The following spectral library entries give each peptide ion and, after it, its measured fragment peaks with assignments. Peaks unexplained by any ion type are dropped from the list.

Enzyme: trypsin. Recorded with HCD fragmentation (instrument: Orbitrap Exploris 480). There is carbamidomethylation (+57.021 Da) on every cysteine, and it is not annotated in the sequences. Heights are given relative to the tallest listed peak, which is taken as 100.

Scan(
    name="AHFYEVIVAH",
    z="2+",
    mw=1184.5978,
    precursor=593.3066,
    masses=np.array([110.071,120.081,136.076,156.077,181.108,209.103,227.114,326.183,356.171,392.182,439.266,440.181,539.250,557.787,648.276,747.346,830.443,860.429,959.499,977.510]),
    heights=np.array([74,42,41,84,26,100,37,13,31,9,6,13,13,6,14,23,8,11,5,10]),
    assignment=["H immonium","F immonium","Y immonium","y1","a2","b2","y2","y3","b3","internal YEV","y4","internal FYE","internal FYEV","y9^2+","b5","b6","y7","b7","b8","y8"]
)
ID confidence: 99%

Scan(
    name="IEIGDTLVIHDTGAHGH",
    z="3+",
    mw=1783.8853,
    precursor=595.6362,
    masses=np.array([110.071,156.077,195.087,213.098,215.139,243.134,350.155,416.182,579.263,629.320,694.289,715.344,771.885,831.347,944.432,1043.500]),
    heights=np.array([68,38,7,26,100,72,11,21,14,10,22,16,13,41,43,19]),
    assignment=["H immonium","y1","y2-H2O","y2","a2","b2","y3","y8^2+","y6","b6","y7","y14^2+","y15^2+","y8","y9","y10"]
)
ID confidence: 99%

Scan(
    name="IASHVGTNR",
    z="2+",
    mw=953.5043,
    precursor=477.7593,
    masses=np.array([110.071,112.087,157.133,158.092,167.118,175.119,185.128,197.103,207.087,225.098,272.137,278.126,289.163,296.136,324.167,342.183,376.693,381.224,385.699,390.212,391.209,395.202,409.219,412.213,421.217,429.222,430.203,447.231,468.756,529.274,546.299,666.330,683.358,752.381,770.390,841.426]),
    heights=np.array([57,5,26,6,10,30,22,9,4,30,3,4,2,12,9,56,10,12,45,4,8,5,12,11,43,3,4,100,7,5,99,6,24,5,48,20]),
    assignment=["H immonium","R-NH3 immonium","a2","y1-NH3","b2-H2O","y1","b2","internal SH-CO","internal SH-H2O","internal SH","y2-NH3","internal ASH-H2O","y2","internal ASH","internal SHV","y6^2+","y7-H2O^2+","a4","y7^2+","y3","b4-H2O","internal ASHV","b4","y8-H2O^2+","y8^2+","y4-H2O","y4-NH3","y4","p-H2O^2+","y5-NH3","y5","y6-NH3","y6","y7-H2O","y7","y8"]
)
ID confidence: 99%

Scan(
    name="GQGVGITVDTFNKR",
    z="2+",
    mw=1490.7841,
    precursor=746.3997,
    masses=np.array([120.081,169.061,175.119,186.087,225.099,243.109,254.150,272.161,325.150,490.762,575.814,653.860,665.374,780.403,879.468,980.516,1093.602,1150.628,1306.713]),
    heights=np.array([37,14,59,36,12,44,18,18,9,12,14,9,40,29,25,100,18,86,21]),
    assignment=["F immonium","b2-NH3","y1","b2","b3-H2O","b3","internal GIT-H2O","internal GIT","b4-NH3","y8^2+","y10^2+","y12^2+","y5","y6","y7","y8","y9","y10","y12"]
)
ID confidence: 99%

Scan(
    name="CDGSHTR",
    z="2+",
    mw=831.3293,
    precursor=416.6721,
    masses=np.array([110.071,112.087,133.043,157.108,158.092,175.119,276.065,276.168,279.145,336.657,408.159,413.225,500.257,557.279,672.305]),
    heights=np.array([25,5,6,2,11,100,2,3,5,2,4,2,2,10,6]),
    assignment=["H immonium","R-NH3 immonium","a1","y1-H2O","y1-NH3","y1","b2","y2","y5^2+","y6^2+","p-NH3^2+","y3","y4","y5","y6"]
)
ID confidence: 98%

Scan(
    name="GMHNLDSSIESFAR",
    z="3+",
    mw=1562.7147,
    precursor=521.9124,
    masses=np.array([110.071,120.081,158.092,175.119,246.157,326.128,393.225,440.171,480.256,553.253,591.289,609.298,668.281,722.382,755.314,824.334,842.343]),
    heights=np.array([24,29,6,28,14,9,14,12,58,12,20,100,12,19,7,21,14]),
    assignment=["H immonium","F immonium","y1-NH3","y1","y2","b3","y3","b4","y4","b5","y5-H2O","y5","b6","y6","b7","b8-H2O","b8"]
)
ID confidence: 99%